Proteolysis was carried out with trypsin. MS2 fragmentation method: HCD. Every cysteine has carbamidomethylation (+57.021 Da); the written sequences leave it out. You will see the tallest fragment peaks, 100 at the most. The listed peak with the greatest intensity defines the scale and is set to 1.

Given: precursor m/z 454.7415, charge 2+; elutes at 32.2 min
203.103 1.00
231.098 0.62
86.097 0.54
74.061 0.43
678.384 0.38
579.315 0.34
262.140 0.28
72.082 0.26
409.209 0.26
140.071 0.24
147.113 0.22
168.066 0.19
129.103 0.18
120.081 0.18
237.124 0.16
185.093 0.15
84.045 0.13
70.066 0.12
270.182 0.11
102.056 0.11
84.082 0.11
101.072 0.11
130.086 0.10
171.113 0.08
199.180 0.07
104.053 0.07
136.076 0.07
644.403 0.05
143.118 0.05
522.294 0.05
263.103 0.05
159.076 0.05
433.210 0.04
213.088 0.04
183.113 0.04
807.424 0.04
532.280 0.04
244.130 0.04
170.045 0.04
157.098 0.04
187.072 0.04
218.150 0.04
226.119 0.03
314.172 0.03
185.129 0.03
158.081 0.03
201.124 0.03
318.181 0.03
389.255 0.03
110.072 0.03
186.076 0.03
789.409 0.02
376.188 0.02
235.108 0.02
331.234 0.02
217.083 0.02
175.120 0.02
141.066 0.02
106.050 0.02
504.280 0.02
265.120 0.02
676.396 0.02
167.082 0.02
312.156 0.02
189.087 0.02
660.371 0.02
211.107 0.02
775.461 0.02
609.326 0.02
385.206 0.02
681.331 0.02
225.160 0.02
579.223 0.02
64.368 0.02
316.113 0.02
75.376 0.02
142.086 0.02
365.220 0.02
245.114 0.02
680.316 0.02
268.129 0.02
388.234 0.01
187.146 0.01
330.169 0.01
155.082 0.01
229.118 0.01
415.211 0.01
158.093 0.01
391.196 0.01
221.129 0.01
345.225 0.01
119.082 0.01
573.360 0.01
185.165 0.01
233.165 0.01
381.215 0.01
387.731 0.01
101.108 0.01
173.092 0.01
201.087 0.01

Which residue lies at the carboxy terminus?
It is lysine (K).

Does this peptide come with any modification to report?
Nope.

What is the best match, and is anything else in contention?
  TEVGLFDK (99%)

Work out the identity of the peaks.
imm V (72.08) | a1 (74.06) | imm E-H2O (84.05) | imm K-NH3 (84.08) | imm L/I (86.10) | imm K (101.11) | imm E (102.06) | imm F (120.08) | y1-H2O (129.10) | y1-NH3 (130.09) | int. GL-CO (143.12) | y1 (147.11) | int. VG (157.10) | int. GL (171.11) | int. EV-CO (201.12) | a2 (203.10) | int. EV-H2O (211.11) | b2-H2O (213.09) | int. EV (229.12) | b2 (231.10) | int. FD-CO (235.11) | y2-H2O (244.13) | y2-NH3 (245.11) | y2 (262.14) | int. FD (263.10) | int. VGL (270.18) | b3-H2O (312.16) | int. GLF (318.18) | b3 (330.17) | int. LFD (376.19) | y3-H2O (391.20) | y3 (409.21) | int. GLFD (433.21) | y4-H2O (504.28) | y4 (522.29) | y5 (579.32) | y6-H2O (660.37) | y6 (678.38) | y7-H2O (789.41) | y7 (807.42)

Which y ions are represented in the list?
y1, y2, y3, y4, y5, y6 and y7.

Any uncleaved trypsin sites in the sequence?
Count: 0.

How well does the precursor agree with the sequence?
Compared with the calculated m/z (454.7398), the error amounts to +3.7 ppm.